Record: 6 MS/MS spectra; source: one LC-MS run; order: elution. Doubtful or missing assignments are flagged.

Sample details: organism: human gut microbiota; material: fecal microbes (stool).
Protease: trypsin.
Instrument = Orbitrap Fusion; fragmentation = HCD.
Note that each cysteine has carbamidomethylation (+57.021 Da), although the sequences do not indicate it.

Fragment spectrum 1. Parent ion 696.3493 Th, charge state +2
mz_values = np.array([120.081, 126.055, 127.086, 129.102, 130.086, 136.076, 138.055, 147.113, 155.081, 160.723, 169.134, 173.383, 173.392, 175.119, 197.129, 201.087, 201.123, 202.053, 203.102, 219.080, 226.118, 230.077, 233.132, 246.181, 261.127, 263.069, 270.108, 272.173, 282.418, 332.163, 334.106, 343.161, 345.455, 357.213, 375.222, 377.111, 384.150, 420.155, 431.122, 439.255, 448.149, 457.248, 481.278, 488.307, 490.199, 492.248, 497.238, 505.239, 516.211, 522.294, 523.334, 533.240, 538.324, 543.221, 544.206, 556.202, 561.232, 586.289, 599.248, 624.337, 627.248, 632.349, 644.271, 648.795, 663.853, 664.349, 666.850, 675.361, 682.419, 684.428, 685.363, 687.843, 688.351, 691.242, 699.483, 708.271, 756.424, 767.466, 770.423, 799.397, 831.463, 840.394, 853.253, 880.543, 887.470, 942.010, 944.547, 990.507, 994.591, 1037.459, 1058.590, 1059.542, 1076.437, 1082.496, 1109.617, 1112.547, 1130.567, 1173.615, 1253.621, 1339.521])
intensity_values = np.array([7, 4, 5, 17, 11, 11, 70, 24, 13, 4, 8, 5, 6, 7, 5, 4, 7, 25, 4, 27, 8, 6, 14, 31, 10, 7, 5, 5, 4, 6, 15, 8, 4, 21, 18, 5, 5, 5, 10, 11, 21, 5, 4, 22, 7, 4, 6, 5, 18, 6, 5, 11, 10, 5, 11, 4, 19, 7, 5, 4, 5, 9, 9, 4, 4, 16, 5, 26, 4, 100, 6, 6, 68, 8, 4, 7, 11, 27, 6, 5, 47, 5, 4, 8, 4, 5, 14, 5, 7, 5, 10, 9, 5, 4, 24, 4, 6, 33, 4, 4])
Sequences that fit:
#1 AM[Oxidation]DNIM[Oxidation]PVLEVK | 99%
Cleavages seen: 9 of 11; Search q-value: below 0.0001
Assignments: 147.113 y1; 246.181 y2; 375.222 y3; 488.307 y4; 684.428 y6; 831.463 y7; 944.547 y8; 1058.590 y9; 1173.615 y10; 219.080 b2; 334.106 b3; 448.149 b4; 561.232 b5; 708.271 b6; 129.102 y1-H2O; 130.086 y1-NH3; 357.213 y3-H2O; 767.466 y7-CH4SO; 994.591 y9-CH4SO; 1109.617 y10-CH4SO; 155.081 b2-CH4SO; 270.108 b3-CH4SO; 384.150 b4-CH4SO; 431.122 b4-NH3; 497.238 b5-CH4SO; 543.221 b5-H2O; 544.206 b5-NH3; 644.271 b6-CH4SO; 691.242 b6-NH3; 840.394 b8-CH4SO; 420.155 a4; 533.240 a5; 664.349 precursor-CH4SO++; 343.161 internal-DNI; 377.111 internal-M[Oxidation]DN; 439.255 internal-PVLE; 457.248 internal-IM[Oxidation]PV; 490.199 internal-M[Oxidation]DNI; 538.324 internal-PVLEV

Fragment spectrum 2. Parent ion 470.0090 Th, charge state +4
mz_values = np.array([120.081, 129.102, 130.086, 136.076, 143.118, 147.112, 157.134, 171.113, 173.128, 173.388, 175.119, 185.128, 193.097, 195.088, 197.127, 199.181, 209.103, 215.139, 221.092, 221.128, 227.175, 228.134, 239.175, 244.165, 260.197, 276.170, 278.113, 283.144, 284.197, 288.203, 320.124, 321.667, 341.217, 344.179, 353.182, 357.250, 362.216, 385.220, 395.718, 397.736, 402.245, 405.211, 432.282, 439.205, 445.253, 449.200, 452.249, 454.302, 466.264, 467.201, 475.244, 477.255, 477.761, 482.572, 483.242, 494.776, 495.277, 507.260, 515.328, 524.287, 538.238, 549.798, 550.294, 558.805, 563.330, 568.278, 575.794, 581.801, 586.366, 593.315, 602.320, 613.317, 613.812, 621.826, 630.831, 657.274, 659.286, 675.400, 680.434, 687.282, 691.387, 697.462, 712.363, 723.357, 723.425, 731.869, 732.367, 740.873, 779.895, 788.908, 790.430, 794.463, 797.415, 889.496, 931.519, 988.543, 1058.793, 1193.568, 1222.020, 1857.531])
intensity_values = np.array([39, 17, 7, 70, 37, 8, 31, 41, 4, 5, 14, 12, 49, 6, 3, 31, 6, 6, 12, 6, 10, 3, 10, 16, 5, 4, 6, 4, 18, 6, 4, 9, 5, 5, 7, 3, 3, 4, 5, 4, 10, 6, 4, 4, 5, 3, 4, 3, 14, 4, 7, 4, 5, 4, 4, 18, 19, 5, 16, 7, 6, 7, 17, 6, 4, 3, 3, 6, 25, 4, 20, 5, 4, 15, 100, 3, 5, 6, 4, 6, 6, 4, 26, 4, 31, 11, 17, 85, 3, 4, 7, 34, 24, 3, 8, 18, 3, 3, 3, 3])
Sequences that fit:
#1 VAILGYGSQGHAHALNLR | 70%
#2 VAIIGYGSQGHAHALNLR | 25%
Leucine and isoleucine cannot be told apart here.
Assignments for the leading candidate: 175.119 y1; 288.203 y2; 402.245 y3; 515.328 y4; 586.366 y5; 723.425 y6; 362.216 y6++; 794.463 y7; 397.736 y7++; 931.519 y8; 466.264 y8++; 988.543 y9; 494.776 y9++; 558.805 y10++; 602.320 y11++; 630.831 y12++; 712.363 y13++; 475.244 y13+++; 740.873 y14++; 797.415 y15++; 593.315 y17+++; 171.113 b2; 284.197 b3; 454.302 b5; 385.220 y3-NH3; 550.294 y10-NH3++; 621.826 y12-H2O++; 731.869 y14-H2O++; 788.908 y15-NH3++; 143.118 a2; 157.134 internal-AI-CO; 185.128 internal-AI; 193.097 internal-GY-CO; 195.088 internal-GH; 199.181 internal-IL-CO; 209.103 internal-HA; 221.092 internal-GY; 227.175 internal-IL; 228.134 internal-LN; 278.113 internal-GYG; 341.217 internal-LNL; 136.076 Y immonium; 495.277 y9++ 13C; 732.367 y14-H2O++ 13C

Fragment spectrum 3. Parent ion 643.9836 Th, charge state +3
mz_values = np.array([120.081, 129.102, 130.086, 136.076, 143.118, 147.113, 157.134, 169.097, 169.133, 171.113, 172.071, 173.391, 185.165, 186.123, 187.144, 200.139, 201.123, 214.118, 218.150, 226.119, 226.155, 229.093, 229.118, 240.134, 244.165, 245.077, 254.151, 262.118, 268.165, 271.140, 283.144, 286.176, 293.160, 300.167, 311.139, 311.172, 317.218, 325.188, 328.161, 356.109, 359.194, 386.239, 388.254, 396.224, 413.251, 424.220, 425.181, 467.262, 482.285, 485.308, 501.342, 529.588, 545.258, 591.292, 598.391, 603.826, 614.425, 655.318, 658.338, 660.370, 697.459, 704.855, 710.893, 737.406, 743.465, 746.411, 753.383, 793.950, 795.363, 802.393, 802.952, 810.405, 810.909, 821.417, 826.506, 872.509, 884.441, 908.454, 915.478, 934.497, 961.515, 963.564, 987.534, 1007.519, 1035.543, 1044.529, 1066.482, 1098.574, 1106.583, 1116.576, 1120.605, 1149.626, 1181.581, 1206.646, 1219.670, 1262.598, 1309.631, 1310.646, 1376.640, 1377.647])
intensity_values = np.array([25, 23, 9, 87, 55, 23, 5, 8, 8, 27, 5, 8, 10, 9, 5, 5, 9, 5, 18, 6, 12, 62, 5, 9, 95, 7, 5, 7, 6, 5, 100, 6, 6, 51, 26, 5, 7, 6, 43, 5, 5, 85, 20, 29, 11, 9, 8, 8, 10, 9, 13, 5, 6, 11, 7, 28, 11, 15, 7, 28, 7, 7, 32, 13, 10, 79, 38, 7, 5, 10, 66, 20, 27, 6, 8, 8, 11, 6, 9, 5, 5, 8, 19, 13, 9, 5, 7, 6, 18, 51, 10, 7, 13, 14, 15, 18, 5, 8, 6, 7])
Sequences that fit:
#1 YFNPVGAHESGLLGEDPK | 99%
Cleavages seen: 12 of 17; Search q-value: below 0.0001
Assignments: 147.113 y1; 244.165 y2; 359.194 y3; 545.258 y5; 658.338 y6; 915.478 y9; 1044.529 y10; 1181.581 y11; 591.292 y11++; 1309.631 y13; 655.318 y13++; 704.855 y14++; 753.383 y15++; 810.405 y16++; 311.139 b2; 425.181 b3; 129.102 y1-H2O; 130.086 y1-NH3; 226.155 y2-H2O; 283.144 a2; 254.151 internal-PVG; 311.172 internal-NPV; 325.188 internal-PVGA; 120.081 F immonium; 136.076 Y immonium; 810.909 y16++ 13C

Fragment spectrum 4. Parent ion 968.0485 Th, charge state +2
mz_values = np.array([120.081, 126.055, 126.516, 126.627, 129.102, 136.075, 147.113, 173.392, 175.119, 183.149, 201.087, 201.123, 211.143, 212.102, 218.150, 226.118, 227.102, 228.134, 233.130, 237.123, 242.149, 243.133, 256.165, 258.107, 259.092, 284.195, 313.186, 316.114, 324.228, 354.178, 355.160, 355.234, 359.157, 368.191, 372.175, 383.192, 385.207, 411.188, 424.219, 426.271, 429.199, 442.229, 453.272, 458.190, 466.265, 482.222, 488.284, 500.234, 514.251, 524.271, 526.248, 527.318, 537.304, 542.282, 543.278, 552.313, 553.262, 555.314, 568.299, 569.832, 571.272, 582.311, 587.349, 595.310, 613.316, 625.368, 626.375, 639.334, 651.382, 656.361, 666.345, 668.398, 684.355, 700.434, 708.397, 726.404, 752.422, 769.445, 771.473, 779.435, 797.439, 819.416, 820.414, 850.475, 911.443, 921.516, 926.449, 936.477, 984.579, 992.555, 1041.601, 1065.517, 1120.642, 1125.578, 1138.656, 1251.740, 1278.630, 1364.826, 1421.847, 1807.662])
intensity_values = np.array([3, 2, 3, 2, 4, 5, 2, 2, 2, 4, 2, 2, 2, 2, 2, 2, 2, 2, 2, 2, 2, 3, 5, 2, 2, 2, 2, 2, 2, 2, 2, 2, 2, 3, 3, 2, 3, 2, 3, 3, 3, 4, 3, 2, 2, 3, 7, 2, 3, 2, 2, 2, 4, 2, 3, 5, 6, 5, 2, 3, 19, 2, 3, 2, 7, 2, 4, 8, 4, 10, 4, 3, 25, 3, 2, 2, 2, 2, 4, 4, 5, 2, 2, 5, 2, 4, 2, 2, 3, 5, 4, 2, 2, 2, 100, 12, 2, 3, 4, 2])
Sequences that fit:
#1 AAIEEGLLPGGGVALVQAAAK | 99%
Cleavages seen: 14 of 20; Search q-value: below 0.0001
Assignments: 147.113 y1; 218.150 y2; 488.284 y5; 587.349 y6; 700.434 y7; 771.473 y8; 984.579 y11; 1041.601 y12; 1138.656 y13; 569.832 y13++; 1251.740 y14; 626.375 y14++; 1364.826 y15; 1421.847 y16; 256.165 b3; 385.207 b4; 514.251 b5; 571.272 b6; 684.355 b7; 797.439 b8; 129.102 y1-H2O; 201.123 y2-NH3; 553.262 b6-H2O; 666.345 b7-H2O; 779.435 b8-H2O; 543.278 a6; 656.361 a7; 769.445 a8; 183.149 internal-LP-CO; 211.143 internal-LP; 212.102 internal-PGG; 228.134 internal-VQ; 243.133 internal-IE; 259.092 internal-EE; 284.195 internal-GLL; 316.114 internal-EEG; 324.228 internal-LLP; 368.191 internal-PGGGV; 372.175 internal-IEE; 429.199 internal-IEEG

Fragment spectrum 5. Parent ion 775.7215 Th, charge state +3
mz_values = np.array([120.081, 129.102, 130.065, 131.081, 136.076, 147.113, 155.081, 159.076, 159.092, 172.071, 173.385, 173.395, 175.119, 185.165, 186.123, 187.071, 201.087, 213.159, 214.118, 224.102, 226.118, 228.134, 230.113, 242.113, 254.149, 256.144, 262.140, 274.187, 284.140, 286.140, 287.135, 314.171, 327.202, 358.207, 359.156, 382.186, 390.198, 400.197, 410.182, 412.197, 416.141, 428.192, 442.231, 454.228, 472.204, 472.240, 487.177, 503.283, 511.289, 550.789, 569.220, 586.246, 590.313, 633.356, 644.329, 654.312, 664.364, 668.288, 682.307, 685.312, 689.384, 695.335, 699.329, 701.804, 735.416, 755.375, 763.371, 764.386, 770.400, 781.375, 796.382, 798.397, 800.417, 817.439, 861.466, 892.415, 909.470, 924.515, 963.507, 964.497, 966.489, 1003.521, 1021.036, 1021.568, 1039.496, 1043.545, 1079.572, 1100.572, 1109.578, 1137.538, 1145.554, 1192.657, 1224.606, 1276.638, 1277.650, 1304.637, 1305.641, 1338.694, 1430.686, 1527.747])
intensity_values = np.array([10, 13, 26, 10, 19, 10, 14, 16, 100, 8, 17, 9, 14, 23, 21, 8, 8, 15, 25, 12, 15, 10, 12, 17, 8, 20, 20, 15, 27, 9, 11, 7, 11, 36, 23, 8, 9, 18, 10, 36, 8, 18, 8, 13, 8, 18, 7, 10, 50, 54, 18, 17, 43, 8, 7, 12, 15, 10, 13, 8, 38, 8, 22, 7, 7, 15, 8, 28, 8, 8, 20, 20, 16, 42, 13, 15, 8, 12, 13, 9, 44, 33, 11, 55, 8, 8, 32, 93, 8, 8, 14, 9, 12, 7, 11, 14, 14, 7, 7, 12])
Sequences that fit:
#1 IVNGEDAVPGSWPWQVSLQDK | 99%
Cleavages seen: 14 of 20; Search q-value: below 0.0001
Assignments: 147.113 y1; 262.140 y2; 390.198 y3; 503.283 y4; 590.313 y5; 689.384 y6; 817.439 y7; 1003.521 y8; 1100.572 y9; 550.789 y9++; 1527.747 y13; 764.386 y13++; 213.159 b2; 327.202 b3; 699.329 b7; 798.397 b8; 1039.496 b11; 129.102 y1-H2O; 800.417 y7-NH3; 755.375 y13-H2O++; 682.307 b7-NH3; 781.375 b8-NH3; 185.165 a2; 770.400 a8; 224.102 internal-PGS-H2O; 242.113 internal-PGS; 254.149 internal-VPG; 286.140 internal-DAV; 412.197 internal-PWQ; 416.141 internal-NGED; 428.192 internal-PGSW; 159.092 W immonium

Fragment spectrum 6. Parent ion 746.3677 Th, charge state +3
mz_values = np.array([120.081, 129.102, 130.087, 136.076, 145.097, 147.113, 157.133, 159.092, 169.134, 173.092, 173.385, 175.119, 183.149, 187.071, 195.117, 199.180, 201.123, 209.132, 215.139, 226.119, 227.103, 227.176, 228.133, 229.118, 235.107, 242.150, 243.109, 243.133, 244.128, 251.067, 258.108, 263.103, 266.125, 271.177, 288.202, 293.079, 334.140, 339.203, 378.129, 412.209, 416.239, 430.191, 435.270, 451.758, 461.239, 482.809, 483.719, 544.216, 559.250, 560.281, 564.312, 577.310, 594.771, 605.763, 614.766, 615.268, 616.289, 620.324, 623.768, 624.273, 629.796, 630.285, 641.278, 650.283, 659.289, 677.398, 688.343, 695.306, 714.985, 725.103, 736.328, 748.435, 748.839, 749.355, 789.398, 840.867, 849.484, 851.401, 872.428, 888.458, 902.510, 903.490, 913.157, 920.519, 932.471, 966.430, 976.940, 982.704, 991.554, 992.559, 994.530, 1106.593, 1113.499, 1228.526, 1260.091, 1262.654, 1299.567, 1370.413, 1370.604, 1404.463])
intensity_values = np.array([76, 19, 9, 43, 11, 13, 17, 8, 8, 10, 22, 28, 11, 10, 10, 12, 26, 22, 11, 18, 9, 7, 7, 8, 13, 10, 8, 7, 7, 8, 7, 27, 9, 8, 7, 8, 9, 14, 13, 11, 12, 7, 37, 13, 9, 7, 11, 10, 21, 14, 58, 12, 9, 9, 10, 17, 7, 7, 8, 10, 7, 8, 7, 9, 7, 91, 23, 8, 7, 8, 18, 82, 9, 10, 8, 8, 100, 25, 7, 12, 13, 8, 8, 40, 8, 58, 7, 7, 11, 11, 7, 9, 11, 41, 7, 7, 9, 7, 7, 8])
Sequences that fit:
#1 EPTLHQYDFDAATAIEFLR | 99%
Cleavages seen: 11 of 18; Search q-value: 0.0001
Assignments: 175.119 y1; 288.202 y2; 435.270 y3; 564.312 y4; 677.398 y5; 339.203 y5++; 748.435 y6; 849.484 y7; 920.519 y8; 991.554 y9; 1106.593 y10; 227.103 b2; 623.768 b10++; 659.289 b11++; 271.177 y2-NH3; 416.239 y7-H2O++; 902.510 y8-H2O; 903.490 y8-NH3; 451.758 y8-H2O++; 560.281 b5-H2O; 688.343 b6-H2O; 851.401 b7-H2O; 966.430 b8-H2O; 483.719 b8-H2O++; 1113.499 b9-H2O; 1228.526 b10-H2O; 614.766 b10-H2O++; 615.268 b10-NH3++; 1299.567 b11-H2O; 650.283 b11-H2O++; 1370.604 b12-H2O; 736.328 b13-H2O++; 145.097 internal-AT-CO; 173.092 internal-AT; 187.071 internal-DA; 215.139 internal-TL; 226.119 internal-AAT-H2O; 235.107 internal-DF-CO; 243.133 internal-IE; 244.128 internal-AAT; 258.108 internal-DAA; 263.103 internal-DF; 266.125 internal-HQ; 334.140 internal-FDA; 378.129 internal-DFD; 461.239 internal-AIEF; 544.216 internal-HQYD; 577.310 internal-PTLHQ; 120.081 F immonium; 136.076 Y immonium; 624.273 b10++ 13C; 992.559 y9 13C